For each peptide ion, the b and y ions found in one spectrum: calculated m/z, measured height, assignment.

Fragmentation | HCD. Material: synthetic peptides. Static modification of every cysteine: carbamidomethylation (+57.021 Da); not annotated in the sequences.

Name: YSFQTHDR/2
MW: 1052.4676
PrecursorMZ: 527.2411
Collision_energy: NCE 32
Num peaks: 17
175.119 373 y1
251.103 372 b2
264.630 27 y4^2+
290.146 178 y2
328.659 81 y5^2+
398.171 23 b3
402.193 617 y6^2+
427.205 353 y3
445.709 702 y7^2+
526.230 28 b4
528.253 999 y4
627.277 13 b5
656.311 677 y5
764.336 10 b6
803.379 776 y6
879.363 31 b7
890.411 592 y7

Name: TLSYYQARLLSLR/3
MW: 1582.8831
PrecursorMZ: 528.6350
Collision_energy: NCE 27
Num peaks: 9
175.119 14 y1
215.139 89 b2
302.171 10 b3
414.774 6 y7^2+
478.804 13 y8^2+
560.335 71 y9^2+
641.867 94 y10^2+
685.383 999 y11^2+
741.925 28 y12^2+

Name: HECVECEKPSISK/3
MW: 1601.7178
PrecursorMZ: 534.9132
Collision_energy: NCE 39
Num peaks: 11
147.113 985 y1
234.145 892 y2
267.109 999 b2
347.229 193 y3
427.139 365 b3
434.261 306 y4
526.208 454 b4
531.314 995 y5
655.250 633 b5
815.281 168 b6
944.324 285 b7

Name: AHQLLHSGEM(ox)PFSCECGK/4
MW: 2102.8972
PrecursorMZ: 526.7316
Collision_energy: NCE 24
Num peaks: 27
147.113 9 y1
204.134 9 y2
209.103 51 b2
327.123 21 y5^2+
337.162 7 b3
350.698 10 b6^2+
364.165 27 y3
370.639 45 y6^2+
374.178 223 b10^3+
422.725 15 b8^2+
455.552 6 b12^3+
484.563 59 b13^3+
487.246 293 b9^2+
492.699 63 y8^2+
493.208 52 y4
560.764 999 b10^2+
563.330 7 b5
609.290 22 b11^2+
653.238 139 y5
682.824 25 b12^2+
700.389 9 b6
726.340 15 b13^2+
740.270 621 y6
887.339 26 y7
973.485 9 b9
984.391 41 y8
1120.520 7 b10